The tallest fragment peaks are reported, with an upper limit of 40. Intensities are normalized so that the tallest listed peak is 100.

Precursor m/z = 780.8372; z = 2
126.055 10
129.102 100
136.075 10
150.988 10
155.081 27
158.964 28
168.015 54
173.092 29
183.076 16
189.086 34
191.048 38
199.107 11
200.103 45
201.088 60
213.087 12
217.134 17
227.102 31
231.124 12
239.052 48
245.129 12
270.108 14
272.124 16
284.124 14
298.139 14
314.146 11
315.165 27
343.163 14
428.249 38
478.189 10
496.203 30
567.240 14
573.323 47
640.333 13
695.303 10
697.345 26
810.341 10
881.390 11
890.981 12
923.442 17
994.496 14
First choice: IKADPDGPEAQAEAC(mmts) [99%]
Elemental formula: C63H101N17O25S2
Monoisotopic mass: 1559.6596 Da
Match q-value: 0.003
Source protein: H/ACA ribonucleoprotein complex subunit 2 (NHP2, Q9NX24)
Protein positions: 4-18
Taxon: Homo sapiens
Measured neutral mass: 1559.660 Da
Specificity: one end was not made by the enzyme
Order not fixed by the main ion series: I1-D4, P5-D6, P8-E9, Q11-E13
Explained peaks:
m/z 168.015: y1
m/z 239.052: y2
m/z 270.108: internal-PDG
m/z 272.124: internal-AEA
m/z 284.124: internal-ADP
m/z 298.139: internal-PEA
m/z 315.165: internal-KAD
m/z 428.249: b4
m/z 496.203: internal-PDGPE
m/z 567.240: internal-PDGPEA
m/z 640.333: b6
m/z 697.345: b7
m/z 923.442: b9
m/z 994.496: b10

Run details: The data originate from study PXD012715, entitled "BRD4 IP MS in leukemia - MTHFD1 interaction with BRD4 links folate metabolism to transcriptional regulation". This one is from Homo sapiens. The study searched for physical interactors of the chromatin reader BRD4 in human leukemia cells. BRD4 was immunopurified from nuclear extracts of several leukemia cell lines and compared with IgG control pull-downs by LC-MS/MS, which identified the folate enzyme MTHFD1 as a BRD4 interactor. Recorded for this sample: material: nuclear extract of leukemia cells; treatment: anti-BRD4 pull-down; extract: BRD4 immunopurification, on-bead digest. The proteins had been digested by trypsin. Fragmentation by HCD; spectra measured on Q Exactive.